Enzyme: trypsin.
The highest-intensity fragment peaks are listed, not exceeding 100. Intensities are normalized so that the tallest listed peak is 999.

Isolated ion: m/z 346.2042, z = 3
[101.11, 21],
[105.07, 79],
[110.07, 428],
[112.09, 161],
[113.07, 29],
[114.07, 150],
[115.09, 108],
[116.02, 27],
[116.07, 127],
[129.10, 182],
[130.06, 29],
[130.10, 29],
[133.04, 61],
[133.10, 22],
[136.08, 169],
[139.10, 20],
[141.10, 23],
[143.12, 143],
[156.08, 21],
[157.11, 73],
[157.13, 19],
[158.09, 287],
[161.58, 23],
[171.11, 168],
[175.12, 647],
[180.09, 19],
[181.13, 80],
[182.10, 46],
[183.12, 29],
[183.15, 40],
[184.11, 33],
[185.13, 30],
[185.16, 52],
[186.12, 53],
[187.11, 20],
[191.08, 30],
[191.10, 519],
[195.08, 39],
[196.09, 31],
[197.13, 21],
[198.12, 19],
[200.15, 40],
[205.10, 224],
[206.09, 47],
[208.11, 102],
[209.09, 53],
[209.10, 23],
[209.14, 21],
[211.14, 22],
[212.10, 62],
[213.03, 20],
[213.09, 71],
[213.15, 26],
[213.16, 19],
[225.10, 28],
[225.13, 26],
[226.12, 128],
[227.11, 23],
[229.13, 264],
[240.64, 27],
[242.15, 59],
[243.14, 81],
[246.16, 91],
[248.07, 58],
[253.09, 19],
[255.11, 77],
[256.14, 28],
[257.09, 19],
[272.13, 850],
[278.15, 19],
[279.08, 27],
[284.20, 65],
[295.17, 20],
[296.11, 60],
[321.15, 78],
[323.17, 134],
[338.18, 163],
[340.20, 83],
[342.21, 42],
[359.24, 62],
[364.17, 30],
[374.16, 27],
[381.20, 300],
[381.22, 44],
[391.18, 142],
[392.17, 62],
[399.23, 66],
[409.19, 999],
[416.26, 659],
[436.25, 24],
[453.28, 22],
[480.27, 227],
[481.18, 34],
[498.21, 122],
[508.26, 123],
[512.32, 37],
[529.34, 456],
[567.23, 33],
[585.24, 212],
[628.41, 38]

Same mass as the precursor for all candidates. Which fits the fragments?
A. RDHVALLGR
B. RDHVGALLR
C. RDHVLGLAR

It is C, RDHVLGLAR. Matched b and y ions: 7 for A, 7 for B and 10 for C.

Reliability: 0.99
What each peak is:
ion	m/z
immonium H	110.07
immonium R-NH3	112.09
internal-LG-CO	143.12
y1-H2O	157.11
internal-LA-CO	157.13
y1-NH3	158.09
internal-LG	171.11
y1	175.12
internal-LA	185.13
internal-VL-CO	185.16
b3-H2O^2	196.09
b3^2	205.10
internal-VL	213.16
internal-DH-CO	225.10
y2-NH3	229.13
internal-GLA	242.15
y2	246.16
internal-DH	253.09
b2-NH3	255.11
b2	272.13
internal-LGL	284.20
prec-H2O^3	340.20
y3-NH3	342.21
y3	359.24
a3	381.20
b3-H2O	391.18
b3-NH3	392.17
y4-NH3	399.23
b3	409.19
y4	416.26
a4	480.27
b4	508.26
y5-NH3	512.32
y5	529.34
y6	628.41